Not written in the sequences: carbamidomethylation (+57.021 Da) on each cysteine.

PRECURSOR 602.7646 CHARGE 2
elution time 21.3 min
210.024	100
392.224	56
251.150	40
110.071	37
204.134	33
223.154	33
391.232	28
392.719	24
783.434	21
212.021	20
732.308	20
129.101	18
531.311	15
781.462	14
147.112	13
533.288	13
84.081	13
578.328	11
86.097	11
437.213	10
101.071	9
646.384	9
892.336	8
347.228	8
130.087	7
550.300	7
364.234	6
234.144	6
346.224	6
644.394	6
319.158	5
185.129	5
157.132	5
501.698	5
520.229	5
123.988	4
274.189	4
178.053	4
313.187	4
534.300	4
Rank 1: LAQCPDCQGR (prob. 0.90)
Precursor error: +1.8 ppm
Source protein: DnaJ-related protein SCJ1 (SCJ1, P25303)
Taxon: Saccharomyces cerevisiae
Precursor neutral mass: 1203.515 Da
Residues whose order the peaks leave open: L1-A2, P5-D6, C7-R10
Marked peaks:
86.097 → Imm-L/I
101.071 → Imm-Q
157.132 → a2
185.129 → b2
313.187 → b3
501.698 → y8-H2O 2+
520.229 → y4
732.308 → y6
892.336 → y7

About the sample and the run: Sample from Saccharomyces cerevisiae. Recorded for this sample: strain: S288c (ATCC 204508); material: tryptic digest of whole cells with spiked-in protein digests; spike-in mixture: sample 1. Protease used: trypsin. Instrument: Q Exactive, HCD.